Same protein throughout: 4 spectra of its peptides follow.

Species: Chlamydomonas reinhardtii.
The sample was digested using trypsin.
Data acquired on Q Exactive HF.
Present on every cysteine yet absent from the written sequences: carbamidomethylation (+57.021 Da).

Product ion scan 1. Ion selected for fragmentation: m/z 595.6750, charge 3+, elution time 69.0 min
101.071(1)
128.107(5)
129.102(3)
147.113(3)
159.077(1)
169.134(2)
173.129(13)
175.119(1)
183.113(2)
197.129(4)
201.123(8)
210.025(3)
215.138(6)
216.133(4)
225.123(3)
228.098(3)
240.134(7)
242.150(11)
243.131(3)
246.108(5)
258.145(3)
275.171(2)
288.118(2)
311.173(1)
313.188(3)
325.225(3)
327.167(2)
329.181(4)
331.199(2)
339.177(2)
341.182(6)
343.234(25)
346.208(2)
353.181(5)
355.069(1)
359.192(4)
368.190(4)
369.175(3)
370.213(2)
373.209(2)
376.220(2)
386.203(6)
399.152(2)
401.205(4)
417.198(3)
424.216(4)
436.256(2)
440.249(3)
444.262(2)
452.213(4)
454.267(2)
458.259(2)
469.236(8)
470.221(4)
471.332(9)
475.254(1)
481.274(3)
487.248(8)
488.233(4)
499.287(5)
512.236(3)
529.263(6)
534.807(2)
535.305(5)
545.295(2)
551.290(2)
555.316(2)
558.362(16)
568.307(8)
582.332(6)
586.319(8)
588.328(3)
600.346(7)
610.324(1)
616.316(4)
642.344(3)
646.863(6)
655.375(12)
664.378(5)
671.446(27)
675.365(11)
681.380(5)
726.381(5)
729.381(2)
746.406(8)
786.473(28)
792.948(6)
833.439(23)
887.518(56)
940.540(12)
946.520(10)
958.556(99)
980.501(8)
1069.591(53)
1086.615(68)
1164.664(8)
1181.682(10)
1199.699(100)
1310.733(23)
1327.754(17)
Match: VTGSLQLQATDLSKPVK
Assignment confidence: confident, 99%
Annotated peaks: 101.071 = Q immonium, 129.102 = y1-H2O+, 147.113 = y1+, 159.077 = internal-TG, 169.134 = internal-PV-CO, 173.129 = a2+, 183.113 = b2-H2O+, 197.129 = internal-PV, 201.123 = b2+, 216.133 = internal-SK, 228.098 = internal-TGS-H2O, 240.134 = b3-H2O+, 242.150 = internal-LQ, 246.108 = internal-TGS, 258.145 = b3+, 288.118 = internal-ATD, 311.173 = internal-SLQ-H2O, 313.188 = internal-LQA, 325.225 = y3-H2O+, 327.167 = b4-H2O+, 329.181 = internal-SLQ, 343.234 = y3+, 359.192 = internal-TGSL, 386.203 = internal-GSLQ, 401.205 = internal-ATDL, 417.198 = internal-TDLS, 440.249 = b5-H2O+, 444.262 = y8++, 458.259 = b5+, 471.332 = y4+, 534.807 = y10-H2O++, 558.362 = y5+, 568.307 = b6-H2O+, 586.319 = b6+, 600.346 = y11++, 655.375 = y12-H2O++, 664.378 = y12++, 671.446 = y6+, 786.473 = y7+, 792.948 = y15++, 887.518 = y8+, 940.540 = y9-H2O+, 958.556 = y9+, 1069.591 = y10-NH3+, 1086.615 = y10+, 1181.682 = y11-H2O+, 1199.699 = y11+, 1310.733 = y12-NH3+, 1327.754 = y12+

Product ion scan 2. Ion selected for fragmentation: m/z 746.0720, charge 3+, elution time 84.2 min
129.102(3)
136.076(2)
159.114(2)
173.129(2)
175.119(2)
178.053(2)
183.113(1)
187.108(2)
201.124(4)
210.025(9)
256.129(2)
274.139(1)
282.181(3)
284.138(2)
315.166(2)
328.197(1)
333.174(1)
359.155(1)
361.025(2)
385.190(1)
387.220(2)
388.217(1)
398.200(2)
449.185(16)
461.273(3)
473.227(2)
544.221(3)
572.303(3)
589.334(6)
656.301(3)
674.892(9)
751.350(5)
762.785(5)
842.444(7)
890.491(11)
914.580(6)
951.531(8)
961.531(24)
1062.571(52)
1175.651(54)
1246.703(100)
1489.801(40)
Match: LSVSSTTASGVALTATTVQKADK
Assignment confidence: confident, 99%
Annotated peaks: 129.102 = y1-H2O+, 159.114 = internal-SV-CO, 173.129 = a2+, 183.113 = b2-H2O+, 187.108 = internal-SV, 201.124 = b2+, 256.129 = internal-SVS-H2O, 274.139 = internal-SVS, 282.181 = b3-H2O+, 315.166 = y3-H2O+, 328.197 = internal-QKA, 333.174 = y3+, 387.220 = b4+, 461.273 = y4+, 572.303 = y5-NH3+, 589.334 = y5+, 890.491 = y8+, 961.531 = y9+, 1062.571 = y10+, 1175.651 = y11+, 1246.703 = y12+, 1489.801 = y15+

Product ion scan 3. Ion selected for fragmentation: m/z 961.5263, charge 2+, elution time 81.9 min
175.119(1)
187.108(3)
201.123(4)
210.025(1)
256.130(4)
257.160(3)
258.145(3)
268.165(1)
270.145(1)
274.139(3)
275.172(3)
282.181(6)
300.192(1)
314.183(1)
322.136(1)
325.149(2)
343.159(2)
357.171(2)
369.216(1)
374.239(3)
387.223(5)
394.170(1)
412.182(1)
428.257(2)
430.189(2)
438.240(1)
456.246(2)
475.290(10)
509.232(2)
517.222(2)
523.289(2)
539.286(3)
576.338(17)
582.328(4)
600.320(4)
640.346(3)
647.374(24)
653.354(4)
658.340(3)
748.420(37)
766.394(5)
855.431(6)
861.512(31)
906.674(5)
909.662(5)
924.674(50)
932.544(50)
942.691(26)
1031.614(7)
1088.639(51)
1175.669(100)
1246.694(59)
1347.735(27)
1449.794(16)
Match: LSVSSTTASGVALTATTVQK
Assignment confidence: confident, 99%
Annotated peaks: 187.108 = internal-SV, 201.123 = b2+, 256.130 = internal-SVS-H2O, 257.160 = y2-H2O+, 258.145 = y2-NH3+, 274.139 = internal-SVS, 275.172 = y2+, 282.181 = b3-H2O+, 300.192 = b3+, 369.216 = b4-H2O+, 374.239 = y3+, 387.223 = b4+, 456.246 = b5-H2O+, 475.290 = y4+, 576.338 = y5+, 647.374 = y6+, 658.340 = b7-H2O+, 748.420 = y7+, 861.512 = y8+, 932.544 = y9+, 1031.614 = y10+, 1088.639 = y11+, 1175.669 = y12+, 1246.694 = y13+, 1347.735 = y14+

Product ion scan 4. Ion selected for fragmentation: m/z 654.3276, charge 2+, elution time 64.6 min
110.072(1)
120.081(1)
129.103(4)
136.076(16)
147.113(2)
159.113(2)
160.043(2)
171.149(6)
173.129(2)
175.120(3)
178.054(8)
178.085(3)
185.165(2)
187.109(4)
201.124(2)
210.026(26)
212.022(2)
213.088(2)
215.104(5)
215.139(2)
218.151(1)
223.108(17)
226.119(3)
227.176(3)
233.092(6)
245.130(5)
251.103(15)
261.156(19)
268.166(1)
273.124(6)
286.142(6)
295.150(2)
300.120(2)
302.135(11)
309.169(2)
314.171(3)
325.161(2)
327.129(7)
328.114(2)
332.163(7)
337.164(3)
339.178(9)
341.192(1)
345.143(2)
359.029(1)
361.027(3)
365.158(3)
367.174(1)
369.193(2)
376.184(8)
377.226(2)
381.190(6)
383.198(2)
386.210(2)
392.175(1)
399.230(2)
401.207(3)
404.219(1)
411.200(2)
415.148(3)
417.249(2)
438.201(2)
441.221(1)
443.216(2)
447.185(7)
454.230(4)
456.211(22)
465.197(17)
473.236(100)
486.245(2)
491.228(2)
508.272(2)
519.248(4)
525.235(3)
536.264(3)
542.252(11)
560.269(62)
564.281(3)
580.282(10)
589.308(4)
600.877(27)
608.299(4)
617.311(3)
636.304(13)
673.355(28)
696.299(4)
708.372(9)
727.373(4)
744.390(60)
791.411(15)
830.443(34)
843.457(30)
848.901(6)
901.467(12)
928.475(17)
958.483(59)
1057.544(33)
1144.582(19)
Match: YSVDVALSPDNK
Assignment confidence: confident, 99%
Annotated peaks: 129.103 = y1-H2O+, 136.076 = Y immonium, 147.113 = y1+, 159.113 = internal-SV-CO, 173.129 = internal-LS-CO, 187.109 = internal-SV, 201.124 = internal-LS, 213.088 = internal-PD, 215.104 = internal-VD, 223.108 = a2+, 233.092 = b2-H2O+, 251.103 = b2+, 261.156 = y2+, 286.142 = internal-DVA, 300.120 = internal-SPD, 302.135 = internal-SVD, 314.171 = internal-VDV, 327.129 = internal-PDN, 332.163 = b3-H2O+, 376.184 = y3+, 401.207 = internal-SVDV, 447.185 = b4-H2O+, 456.211 = y4-NH3+, 465.197 = b4+, 473.236 = y4+, 542.252 = y5-H2O+, 560.269 = y5+, 564.281 = y11-NH3++, 673.355 = y6+, 744.390 = y7+, 843.457 = y8+, 958.483 = y9+, 1057.544 = y10+, 1144.582 = y11+

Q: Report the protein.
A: Uncharacterized protein (CHLRE_05g241950v5, A8I528).

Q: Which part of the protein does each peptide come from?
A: LSVSSTTASGVALTATTVQK (32-51), LSVSSTTASGVALTATTVQKADK (32-54), YSVDVALSPDNK (68-79), VTGSLQLQATDLSKPVK (252-268).

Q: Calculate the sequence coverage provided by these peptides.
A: Residue count: 52 covered of 276 total (19%).